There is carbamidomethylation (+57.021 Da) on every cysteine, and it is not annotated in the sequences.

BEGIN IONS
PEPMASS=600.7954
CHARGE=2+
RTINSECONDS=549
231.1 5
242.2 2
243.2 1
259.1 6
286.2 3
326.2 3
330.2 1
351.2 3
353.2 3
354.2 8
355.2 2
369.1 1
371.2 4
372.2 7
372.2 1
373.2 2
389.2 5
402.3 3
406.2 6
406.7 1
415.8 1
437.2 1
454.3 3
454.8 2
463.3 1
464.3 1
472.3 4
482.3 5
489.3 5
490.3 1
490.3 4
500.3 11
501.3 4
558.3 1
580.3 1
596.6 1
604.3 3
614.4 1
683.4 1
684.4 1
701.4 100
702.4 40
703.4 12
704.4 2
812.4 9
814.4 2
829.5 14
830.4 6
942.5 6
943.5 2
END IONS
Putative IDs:
1) EELQPDSVQR - near certain, 99%
Calculated monoisotopic mass: 1199.5782 Da
Mass error: -1.7 ppm
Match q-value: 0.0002
Source protein: Metal resistance protein YCF1 (YCF1, P39109)
Position in protein: 605-614
Neutral mass: 1199.576 Da
Order not fixed by the main ion series: V8-R10
Matched peaks:
  231.1 a2
  259.1 b2
  286.2 y2-NH3
  351.2 y6 2+
  354.2 b3-H2O
  372.2 b3
  402.3 y3
  406.2 y7-H2O 2+
  482.3 b4-H2O
  489.3 y4
  490.3 y4 M+1
  500.3 b4
  501.3 b4 M+1
  604.3 y5
  701.4 y6
  702.4 y6 M+1
  812.4 y7-NH3
  829.5 y7
  830.4 y7 M+1
  942.5 y8
  943.5 y8 M+1

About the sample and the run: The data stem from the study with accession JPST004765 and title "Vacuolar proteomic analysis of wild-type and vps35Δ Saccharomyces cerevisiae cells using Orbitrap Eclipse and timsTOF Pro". Organism: Saccharomyces cerevisiae. Experimental condition: strain: BY4741; material: isolated vacuoles; genotype: wild type; time: stationary phase. Proteins were subjected to digestion with trypsin. Fragment masses are of low resolution, good to about 0.5 m/z.